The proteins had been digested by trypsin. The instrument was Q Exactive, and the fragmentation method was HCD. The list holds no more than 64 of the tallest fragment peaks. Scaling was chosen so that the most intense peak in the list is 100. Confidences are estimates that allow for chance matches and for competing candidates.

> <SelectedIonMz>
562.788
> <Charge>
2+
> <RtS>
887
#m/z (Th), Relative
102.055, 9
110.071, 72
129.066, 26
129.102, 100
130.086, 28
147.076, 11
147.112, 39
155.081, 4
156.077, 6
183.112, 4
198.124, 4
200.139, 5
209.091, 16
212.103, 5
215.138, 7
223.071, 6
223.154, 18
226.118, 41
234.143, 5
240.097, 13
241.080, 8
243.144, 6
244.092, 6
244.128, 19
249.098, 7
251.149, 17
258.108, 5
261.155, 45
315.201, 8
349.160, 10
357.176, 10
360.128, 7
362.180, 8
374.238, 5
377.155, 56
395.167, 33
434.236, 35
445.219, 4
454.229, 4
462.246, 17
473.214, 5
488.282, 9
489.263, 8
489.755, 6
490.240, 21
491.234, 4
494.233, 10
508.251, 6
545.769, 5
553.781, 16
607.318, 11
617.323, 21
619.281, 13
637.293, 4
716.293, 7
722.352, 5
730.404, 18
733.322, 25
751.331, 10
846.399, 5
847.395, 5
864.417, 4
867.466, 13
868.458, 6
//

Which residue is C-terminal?
The residue is lysine (K).

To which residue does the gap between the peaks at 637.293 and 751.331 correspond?
The gap is 114.038, which matches asparagine (N), residue mass 114.043.

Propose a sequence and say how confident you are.
EQHIENINK
Certainty: very high
Close rivals: none

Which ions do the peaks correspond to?
129.102 -> y1-H2O, 110.071 -> imm. H, 377.155 -> b3-H2O, 261.155 -> y2, 147.112 -> y1, 434.236 -> y7 2+, 395.167 -> b3, 130.086 -> y1-NH3, 733.322 -> b6-H2O, 490.240 -> b4-H2O, 617.323 -> y5, 244.128 -> y2-NH3, 223.154 -> internal HI-CO, 730.404 -> y6, 251.149 -> internal HI, 553.781 -> prec-H2O 2+, 619.281 -> b5-H2O, 867.466 -> y7, 240.097 -> b2-H2O, 357.176 -> internal IEN, 751.331 -> b6, 494.233 -> internal HIEN, 488.282 -> y4, 102.055 -> a1, 241.080 -> b2-NH3, 489.263 -> y8-H2O 2+, 243.144 -> y2-H2O, 508.251 -> b4, 244.092 -> internal EN, 489.755 -> y8-NH3 2+, 847.395 -> b7-NH3, 258.108 -> b2, 374.238 -> y3, 637.293 -> b5, 864.417 -> b7

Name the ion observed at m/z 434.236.
The peak at m/z 434.236 comes from y7 2+, that is, the last 7 residues (HIENINK), charge 2+.